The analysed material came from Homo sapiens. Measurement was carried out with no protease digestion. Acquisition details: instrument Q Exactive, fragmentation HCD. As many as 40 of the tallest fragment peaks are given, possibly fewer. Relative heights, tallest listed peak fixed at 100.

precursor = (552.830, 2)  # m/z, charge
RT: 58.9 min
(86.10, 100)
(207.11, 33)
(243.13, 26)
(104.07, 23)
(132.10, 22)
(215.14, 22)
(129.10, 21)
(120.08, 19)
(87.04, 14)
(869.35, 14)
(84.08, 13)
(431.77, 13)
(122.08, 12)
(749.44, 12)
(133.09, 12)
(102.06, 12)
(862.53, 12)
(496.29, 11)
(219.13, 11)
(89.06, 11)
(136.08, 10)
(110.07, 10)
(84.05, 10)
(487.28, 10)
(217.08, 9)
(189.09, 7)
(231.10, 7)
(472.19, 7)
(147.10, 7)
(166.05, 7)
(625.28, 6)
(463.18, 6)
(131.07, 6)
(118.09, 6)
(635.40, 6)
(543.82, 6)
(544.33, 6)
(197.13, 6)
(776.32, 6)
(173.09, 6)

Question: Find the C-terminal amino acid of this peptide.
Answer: Leucine or isoleucine, written L/I.

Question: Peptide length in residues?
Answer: Residues: 9.

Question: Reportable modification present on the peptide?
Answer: No, nothing to report.

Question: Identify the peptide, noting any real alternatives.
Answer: IEINHRPLL
Confidence: confident, 99%

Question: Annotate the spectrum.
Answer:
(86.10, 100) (Imm-L/I)
(207.11, 33) (unknown)
(243.13, 26) (b2)
(104.07, 23) (unknown)
(132.10, 22) (y1)
(215.14, 22) (a2)
(129.10, 21) (unknown)
(120.08, 19) (unknown)
(87.04, 14) (unknown)
(869.35, 14) (unknown)
(84.08, 13) (unknown)
(431.77, 13) (y7++)
(122.08, 12) (unknown)
(749.44, 12) (y6)
(133.09, 12) (unknown)
(102.06, 12) (Imm-E)
(862.53, 12) (y7)
(496.29, 11) (y8++)
(219.13, 11) (unknown)
(89.06, 11) (unknown)
(136.08, 10) (unknown)
(110.07, 10) (Imm-H)
(84.05, 10) (Imm-E-H2O)
(487.28, 10) (b8++)
(217.08, 9) (unknown)
(189.09, 7) (unknown)
(231.10, 7) (unknown)
(472.19, 7) (unknown)
(147.10, 7) (unknown)
(166.05, 7) (unknown)
(625.28, 6) (unknown)
(463.18, 6) (unknown)
(131.07, 6) (unknown)
(118.09, 6) (unknown)
(635.40, 6) (y5)
(543.82, 6) (unknown)
(544.33, 6) (unknown)
(197.13, 6) (unknown)
(776.32, 6) (unknown)
(173.09, 6) (unknown)